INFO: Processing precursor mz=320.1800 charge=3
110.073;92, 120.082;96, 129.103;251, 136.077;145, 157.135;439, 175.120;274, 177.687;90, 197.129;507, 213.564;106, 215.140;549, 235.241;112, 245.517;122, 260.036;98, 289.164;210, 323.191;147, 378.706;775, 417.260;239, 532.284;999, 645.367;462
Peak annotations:
y1 +R: 175.120
y2 +N: 289.164
y3 +K: 417.260
y4 +D: 532.284
y5 +L: 645.367
y5 2+: 323.191
y6-H2O 2+: 378.706
a2: 157.135
Assignment: ALELDKNR (0.90)
Formula: C40H71N13O14
Monoisotopic mass: 957.5243 Da
Intensity explained: 62%
Backbone bonds with an ion: 5 of 7
Precursor neutral mass: 957.518 Da
Residues the ladder does not order: A1-E3

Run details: Organism(s): Homo sapiens. The sample was digested using trypsin. Fragment ions were generated by HCD.